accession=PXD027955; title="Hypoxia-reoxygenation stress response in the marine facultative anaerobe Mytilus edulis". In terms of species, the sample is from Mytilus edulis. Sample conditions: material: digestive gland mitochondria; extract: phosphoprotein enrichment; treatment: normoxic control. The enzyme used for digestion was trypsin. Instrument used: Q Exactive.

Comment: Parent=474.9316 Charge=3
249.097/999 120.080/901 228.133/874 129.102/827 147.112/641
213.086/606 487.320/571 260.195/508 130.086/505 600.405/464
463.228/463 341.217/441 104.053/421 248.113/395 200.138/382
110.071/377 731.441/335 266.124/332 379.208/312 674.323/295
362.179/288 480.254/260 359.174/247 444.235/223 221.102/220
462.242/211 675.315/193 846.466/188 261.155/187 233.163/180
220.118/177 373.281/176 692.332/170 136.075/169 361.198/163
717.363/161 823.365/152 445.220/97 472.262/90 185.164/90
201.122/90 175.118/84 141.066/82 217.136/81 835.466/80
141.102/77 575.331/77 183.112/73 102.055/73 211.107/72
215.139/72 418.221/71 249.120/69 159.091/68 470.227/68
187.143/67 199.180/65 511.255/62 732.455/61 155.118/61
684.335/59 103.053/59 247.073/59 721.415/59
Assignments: y1+ +K (147.112), y2+ +I (260.195), y3+ +L (373.281), y3++ (187.143), y4+ +N (487.320), y5+ +L (600.405), y6+ +M (731.441), y7+ +D (846.466), y8++ +P (472.262), b2+ +QH (266.124), b3+ +I (379.208), b4+ +T (480.254), b6+ +PD (692.332), b7+ +M (823.365), y1-H2O+ (129.102), y1-NH3+ (130.086), b2-H2O+ (248.113), b2-NH3+ (249.097), b3-H2O+ (361.198), b3-NH3+ (362.179), b4-H2O+ (462.242), b4-NH3+ (463.228), b6-H2O+ (674.323), b6-NH3+ (675.315), internal LN-CO (200.138), internal PD (213.086), internal IT (215.139), internal LN (228.133), internal DM (247.073), internal LNL (341.217), internal MLN (359.174), internal PDMLNL (684.335), imm M (104.053), imm H (110.071)
Possible identities:
1. QHITPDMLNLIK 99%
Modifications: none; Formula: C63H107N17O18S; Calculated mass: 1421.7701 Da; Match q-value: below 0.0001; Taxon: Mytilus edulis; Stretches of unproven order: Q1-H2